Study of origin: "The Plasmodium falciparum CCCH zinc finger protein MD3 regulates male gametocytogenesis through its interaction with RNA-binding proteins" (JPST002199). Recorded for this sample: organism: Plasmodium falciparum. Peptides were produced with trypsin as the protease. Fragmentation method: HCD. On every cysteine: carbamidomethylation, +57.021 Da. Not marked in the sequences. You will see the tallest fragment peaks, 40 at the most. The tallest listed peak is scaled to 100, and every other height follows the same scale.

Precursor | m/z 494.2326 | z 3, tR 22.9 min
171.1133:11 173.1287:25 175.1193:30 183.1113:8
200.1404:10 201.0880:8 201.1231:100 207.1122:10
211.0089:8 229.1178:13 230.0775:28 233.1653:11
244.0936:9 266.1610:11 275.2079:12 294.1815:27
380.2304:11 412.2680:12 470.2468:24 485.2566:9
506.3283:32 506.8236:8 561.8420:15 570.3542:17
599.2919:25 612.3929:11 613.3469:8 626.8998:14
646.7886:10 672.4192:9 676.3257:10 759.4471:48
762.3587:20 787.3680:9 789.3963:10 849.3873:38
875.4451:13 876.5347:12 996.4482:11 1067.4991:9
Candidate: AVQDAFSYEASHR [near certain]
Modifications: none
Molecular formula: C64H93N19O22
Calculated monoisotopic mass: 1479.6743 Da
Bond coverage: 8 of 12
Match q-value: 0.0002
Precursor neutral mass: 1479.676 Da
Residues the ladder does not order: A1-V2, Q3-D4, A10-H12
Peak identities: 171.1133 (b2) | 175.1193 (y1) | 470.2468 (y4) | 599.2919 (y5) | 646.7886 (y11-H2O++) | 762.3587 (y6) | 849.3873 (y7) | 996.4482 (y8) | 1067.4991 (y9)